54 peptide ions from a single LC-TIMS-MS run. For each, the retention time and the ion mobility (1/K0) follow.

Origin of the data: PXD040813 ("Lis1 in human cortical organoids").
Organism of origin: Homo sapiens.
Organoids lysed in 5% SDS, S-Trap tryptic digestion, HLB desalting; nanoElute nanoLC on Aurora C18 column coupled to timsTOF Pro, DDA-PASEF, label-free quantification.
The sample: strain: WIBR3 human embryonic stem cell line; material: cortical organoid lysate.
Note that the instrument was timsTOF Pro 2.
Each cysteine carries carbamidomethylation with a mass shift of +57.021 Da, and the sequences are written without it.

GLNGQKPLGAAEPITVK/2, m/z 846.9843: 35.3 min, 1/K0 1.038
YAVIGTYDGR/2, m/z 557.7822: 32.8 min, 1/K0 0.866
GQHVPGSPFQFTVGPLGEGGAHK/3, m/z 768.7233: 55.2 min, 1/K0 1.000
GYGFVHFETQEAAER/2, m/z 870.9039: 42.9 min, 1/K0 1.033
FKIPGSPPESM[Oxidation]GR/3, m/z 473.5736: 29.6 min, 1/K0 0.718
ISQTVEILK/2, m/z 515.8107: 35.0 min, 1/K0 0.820
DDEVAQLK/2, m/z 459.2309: 18.9 min, 1/K0 0.779
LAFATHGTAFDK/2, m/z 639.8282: 31.7 min, 1/K0 0.941
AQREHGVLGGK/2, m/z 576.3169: 3.1 min, 1/K0 0.854
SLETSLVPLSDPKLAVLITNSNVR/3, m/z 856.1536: 78.2 min, 1/K0 0.938
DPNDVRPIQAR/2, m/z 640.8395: 14.7 min, 1/K0 0.905
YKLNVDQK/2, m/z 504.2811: 12.0 min, 1/K0 0.824
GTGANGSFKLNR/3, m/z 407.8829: 12.7 min, 1/K0 0.655
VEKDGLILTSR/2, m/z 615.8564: 24.6 min, 1/K0 0.929
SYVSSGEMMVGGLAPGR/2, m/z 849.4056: 53.7 min, 1/K0 1.016
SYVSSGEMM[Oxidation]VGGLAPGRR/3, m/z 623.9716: 38.5 min, 1/K0 0.901
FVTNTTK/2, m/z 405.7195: 6.9 min, 1/K0 0.717
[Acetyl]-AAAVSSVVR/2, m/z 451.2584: 44.6 min, 1/K0 0.786
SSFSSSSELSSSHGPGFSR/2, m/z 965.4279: 30.1 min, 1/K0 1.161
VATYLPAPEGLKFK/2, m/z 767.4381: 52.2 min, 1/K0 1.048
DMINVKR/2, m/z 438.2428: 13.2 min, 1/K0 0.768
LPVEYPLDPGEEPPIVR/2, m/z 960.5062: 65.5 min, 1/K0 1.097
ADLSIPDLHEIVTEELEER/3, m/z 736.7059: 80.8 min, 1/K0 0.863
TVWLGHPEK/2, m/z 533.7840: 17.6 min, 1/K0 0.844
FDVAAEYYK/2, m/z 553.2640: 40.1 min, 1/K0 0.857
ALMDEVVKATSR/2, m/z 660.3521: 43.4 min, 1/K0 0.967
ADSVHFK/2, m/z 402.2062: 5.6 min, 1/K0 0.735
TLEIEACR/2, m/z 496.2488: 23.5 min, 1/K0 0.833
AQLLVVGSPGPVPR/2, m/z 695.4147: 51.0 min, 1/K0 0.972
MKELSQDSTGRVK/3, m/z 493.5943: 8.6 min, 1/K0 0.775
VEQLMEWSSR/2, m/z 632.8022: 43.5 min, 1/K0 0.907
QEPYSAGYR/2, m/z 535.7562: 14.3 min, 1/K0 0.827
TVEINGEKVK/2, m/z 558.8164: 11.9 min, 1/K0 0.880
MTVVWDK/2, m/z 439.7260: 32.8 min, 1/K0 0.743
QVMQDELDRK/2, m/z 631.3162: 15.0 min, 1/K0 0.887
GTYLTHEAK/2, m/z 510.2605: 6.0 min, 1/K0 0.838
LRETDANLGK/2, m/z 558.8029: 9.4 min, 1/K0 0.861
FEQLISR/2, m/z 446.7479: 28.2 min, 1/K0 0.776
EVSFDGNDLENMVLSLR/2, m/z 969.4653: 86.9 min, 1/K0 1.094
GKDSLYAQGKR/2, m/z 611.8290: 4.0 min, 1/K0 0.907
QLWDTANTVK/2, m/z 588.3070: 36.1 min, 1/K0 0.863
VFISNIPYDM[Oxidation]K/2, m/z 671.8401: 48.2 min, 1/K0 0.931
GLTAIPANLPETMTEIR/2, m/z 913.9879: 68.6 min, 1/K0 1.095
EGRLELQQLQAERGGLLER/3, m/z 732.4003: 47.9 min, 1/K0 0.927
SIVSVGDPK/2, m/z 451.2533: 22.2 min, 1/K0 0.780
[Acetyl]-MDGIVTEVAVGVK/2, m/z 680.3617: 76.9 min, 1/K0 0.969
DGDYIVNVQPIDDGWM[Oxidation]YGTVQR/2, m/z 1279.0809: 71.2 min, 1/K0 1.250
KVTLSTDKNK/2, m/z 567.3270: 1.8 min, 1/K0 0.835
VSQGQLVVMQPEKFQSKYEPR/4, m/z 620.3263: 44.2 min, 1/K0 0.885
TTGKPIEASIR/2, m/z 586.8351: 12.6 min, 1/K0 0.902
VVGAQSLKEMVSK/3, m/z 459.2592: 35.0 min, 1/K0 0.775
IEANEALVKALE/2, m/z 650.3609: 54.3 min, 1/K0 0.901
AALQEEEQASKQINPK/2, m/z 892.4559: 23.4 min, 1/K0 1.115
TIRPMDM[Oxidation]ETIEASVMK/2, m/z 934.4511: 46.8 min, 1/K0 1.094